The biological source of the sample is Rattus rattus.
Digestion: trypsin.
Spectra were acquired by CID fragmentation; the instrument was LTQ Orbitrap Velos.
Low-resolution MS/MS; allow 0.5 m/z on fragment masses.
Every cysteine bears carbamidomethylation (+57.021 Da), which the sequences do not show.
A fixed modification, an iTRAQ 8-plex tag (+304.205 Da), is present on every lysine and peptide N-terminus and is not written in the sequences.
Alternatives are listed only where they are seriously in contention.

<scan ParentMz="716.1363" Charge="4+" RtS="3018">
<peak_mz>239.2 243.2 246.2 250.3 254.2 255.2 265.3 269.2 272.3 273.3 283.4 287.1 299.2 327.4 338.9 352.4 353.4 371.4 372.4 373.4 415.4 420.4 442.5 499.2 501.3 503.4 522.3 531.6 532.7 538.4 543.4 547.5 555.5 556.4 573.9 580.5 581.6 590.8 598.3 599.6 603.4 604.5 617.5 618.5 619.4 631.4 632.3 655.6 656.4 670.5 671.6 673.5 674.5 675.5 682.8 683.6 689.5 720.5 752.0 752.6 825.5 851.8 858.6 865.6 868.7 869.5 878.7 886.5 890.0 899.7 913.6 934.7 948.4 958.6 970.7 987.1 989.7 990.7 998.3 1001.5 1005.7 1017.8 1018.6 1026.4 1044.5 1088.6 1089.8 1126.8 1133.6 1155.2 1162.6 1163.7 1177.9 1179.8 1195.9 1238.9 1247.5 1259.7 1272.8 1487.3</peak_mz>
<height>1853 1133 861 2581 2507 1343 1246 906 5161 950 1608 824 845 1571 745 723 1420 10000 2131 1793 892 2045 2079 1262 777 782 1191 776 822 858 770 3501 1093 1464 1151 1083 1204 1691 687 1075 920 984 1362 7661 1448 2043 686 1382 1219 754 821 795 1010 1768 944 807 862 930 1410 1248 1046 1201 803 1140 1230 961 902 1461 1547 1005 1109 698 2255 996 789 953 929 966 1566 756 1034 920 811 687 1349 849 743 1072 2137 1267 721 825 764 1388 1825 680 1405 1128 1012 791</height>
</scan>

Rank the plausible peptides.
#1 EIAVGDSEGQIVIYDVGEQIAVPR (very strong)

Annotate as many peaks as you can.
m/z 272.3: y2
m/z 371.4: y3
m/z 372.4: y3 isotope
m/z 442.5: y4
m/z 538.4: y5-NH3
m/z 547.5: b2
m/z 555.5: y5
m/z 618.5: b3
m/z 619.4: b3 isotope
m/z 752.0: b12^2
m/z 890.0: b14^2
m/z 934.7: y17-H2O^2
m/z 958.6: b7-H2O
m/z 987.1: y18^2
m/z 1162.6: b9